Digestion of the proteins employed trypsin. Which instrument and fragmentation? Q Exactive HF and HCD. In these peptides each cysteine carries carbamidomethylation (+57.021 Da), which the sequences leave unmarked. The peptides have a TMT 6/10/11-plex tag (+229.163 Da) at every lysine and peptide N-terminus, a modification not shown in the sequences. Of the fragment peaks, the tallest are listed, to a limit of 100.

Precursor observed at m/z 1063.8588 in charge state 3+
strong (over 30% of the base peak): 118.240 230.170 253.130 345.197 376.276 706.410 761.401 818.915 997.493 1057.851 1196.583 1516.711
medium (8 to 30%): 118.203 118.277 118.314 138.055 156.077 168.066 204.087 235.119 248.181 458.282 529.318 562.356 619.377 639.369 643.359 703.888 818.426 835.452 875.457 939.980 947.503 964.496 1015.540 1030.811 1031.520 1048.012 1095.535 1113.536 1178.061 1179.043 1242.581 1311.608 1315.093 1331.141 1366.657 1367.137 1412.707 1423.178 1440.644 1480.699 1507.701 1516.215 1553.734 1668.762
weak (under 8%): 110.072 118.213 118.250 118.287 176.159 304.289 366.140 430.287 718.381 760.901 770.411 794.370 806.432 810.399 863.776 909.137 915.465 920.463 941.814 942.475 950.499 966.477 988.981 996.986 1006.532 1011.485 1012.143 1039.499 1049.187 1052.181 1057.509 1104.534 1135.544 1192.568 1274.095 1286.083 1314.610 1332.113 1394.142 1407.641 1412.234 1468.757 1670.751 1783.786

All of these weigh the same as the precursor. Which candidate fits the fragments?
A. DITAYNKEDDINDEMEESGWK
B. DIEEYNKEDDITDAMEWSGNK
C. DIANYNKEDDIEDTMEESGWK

Option C. Matches (b and y ions) = 18 for A, 6 for B and 38 for C.

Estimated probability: 0.99
Fragment assignments: 818.92: b10++, 997.49: b13++, 761.40: b9++, 1057.85: prec-H2O+++, 230.17: whole tag, 1196.58: y8, 376.28: y1, 706.41: y4, 345.20: b1, 1553.73: y11, 835.45: y5, 939.98: b12++, 875.46: b11++, 619.38: y3, 964.50: y6, 458.28: b2, 1242.58: b17++, 1178.06: b16++, 1048.01: b14++, 1668.76: y12, 1311.61: y9, 703.89: b8++, 529.32: b3, 562.36: y2, 1095.54: y7, 1366.66: y19++, 1113.54: b15++, 643.36: b4, 639.37: b7++, 1440.64: y10, 818.43: y5-NH3, 1423.18: y20++, 806.43: b5, 1407.64: b20++, 430.29: a2, 1039.50: b14-NH3++, 1314.61: b19++, 1192.57: y16++, 1286.08: b18++, 1135.54: y15++, 988.98: b13-NH3++, 1783.79: y13, 810.40: b10-NH3++, 920.46: b6, 1274.10: y17++, 1104.53: b15-H2O++